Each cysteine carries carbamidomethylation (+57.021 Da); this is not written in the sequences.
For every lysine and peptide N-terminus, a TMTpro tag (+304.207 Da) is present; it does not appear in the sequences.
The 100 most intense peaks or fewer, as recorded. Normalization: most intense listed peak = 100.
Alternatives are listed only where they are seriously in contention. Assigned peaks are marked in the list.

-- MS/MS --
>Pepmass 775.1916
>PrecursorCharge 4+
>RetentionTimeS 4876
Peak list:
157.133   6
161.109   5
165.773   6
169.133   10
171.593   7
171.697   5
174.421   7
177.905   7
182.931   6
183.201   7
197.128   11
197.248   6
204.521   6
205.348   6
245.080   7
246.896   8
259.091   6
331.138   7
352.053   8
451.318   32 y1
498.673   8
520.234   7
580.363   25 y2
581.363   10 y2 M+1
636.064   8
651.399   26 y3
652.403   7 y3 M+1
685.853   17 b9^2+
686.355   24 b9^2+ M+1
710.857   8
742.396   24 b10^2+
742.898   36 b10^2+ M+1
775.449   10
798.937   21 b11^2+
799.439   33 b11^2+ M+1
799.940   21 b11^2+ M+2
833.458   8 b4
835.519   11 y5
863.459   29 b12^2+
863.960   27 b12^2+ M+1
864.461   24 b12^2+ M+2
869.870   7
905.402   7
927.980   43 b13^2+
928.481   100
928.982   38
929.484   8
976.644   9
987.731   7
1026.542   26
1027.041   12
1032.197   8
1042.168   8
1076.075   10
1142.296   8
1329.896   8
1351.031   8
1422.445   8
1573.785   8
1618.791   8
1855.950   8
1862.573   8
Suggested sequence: AWRDPDEPVLLEEPVVLALAEK
Confidence: 0.90
Explained intensity: 47% | Bonds covered: 10 of 21 | Protein match: Aldo-keto reductase family 1 member A1 (AKR1A1, P14550) | Protein positions: 219-240 | Organism: Homo sapiens | Measured neutral mass: 3096.737 Da

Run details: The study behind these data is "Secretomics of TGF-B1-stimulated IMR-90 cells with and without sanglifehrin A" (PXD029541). The sample analysed here came from Homo sapiens. Experimental condition: strain: IMR-90; material: lung fibroblast culture supernatant (secretome); method: TMT multiplexed, Orbitrap Fusion Lumos; extract: tryptic peptides. The protease used was trypsin.